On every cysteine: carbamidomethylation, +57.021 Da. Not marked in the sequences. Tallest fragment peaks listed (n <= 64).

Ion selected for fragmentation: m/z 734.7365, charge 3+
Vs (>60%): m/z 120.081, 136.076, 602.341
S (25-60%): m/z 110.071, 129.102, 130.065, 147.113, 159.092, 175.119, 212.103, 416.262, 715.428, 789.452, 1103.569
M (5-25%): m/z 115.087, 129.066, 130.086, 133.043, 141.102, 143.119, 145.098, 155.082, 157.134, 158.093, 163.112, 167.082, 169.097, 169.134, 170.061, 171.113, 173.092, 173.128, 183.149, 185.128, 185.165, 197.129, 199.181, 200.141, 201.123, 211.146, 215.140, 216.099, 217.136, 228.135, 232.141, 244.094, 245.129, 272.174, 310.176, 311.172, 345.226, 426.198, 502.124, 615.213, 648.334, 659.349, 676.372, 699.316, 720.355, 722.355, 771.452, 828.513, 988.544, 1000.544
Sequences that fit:
- KPTFTTIPNVDCLLWAIGR (confidence 0.90)
Modifications: only the fixed ones
Molecular formula: C101H160N26O27S
Calculated mass: 2201.1667 Da
Share of listed intensity explained: 59%
Protein: glutathione-disulfide reductase (GSR, G1TD98)
Residues: 260-278
Organism: Oryctolagus cuniculus
Fragment matches: y1 (175.119), y2 (232.141), y3 (345.226), y4 (416.262), y5 (602.341), y6 (715.428), y7 (828.513), y8 (988.544), y9 (1103.569), b6 (676.372), b7 (789.452), b9 (1000.544), y1-NH3 (158.093), b3-NH3 (310.176), IG-CO internal (143.119), AI-CO internal (157.134), IG internal (171.113), IP-CO internal (183.149), AI internal (185.128), TI-H2O internal (197.129), IP internal (211.146), PN internal (212.103), TI internal (215.140), PNV internal (311.172), PNVD internal (426.198), PNVDCL internal (699.316), imm(F) (120.081), imm(C(cam)) (133.043), imm(W) (159.092)

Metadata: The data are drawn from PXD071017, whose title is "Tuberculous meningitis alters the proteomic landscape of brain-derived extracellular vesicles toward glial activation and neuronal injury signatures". Sample origin: Oryctolagus cuniculus. Experimental condition: material: brain-derived extracellular vesicles. Proteins were subjected to digestion with trypsin. Instrument of acquisition: Orbitrap Exploris 240.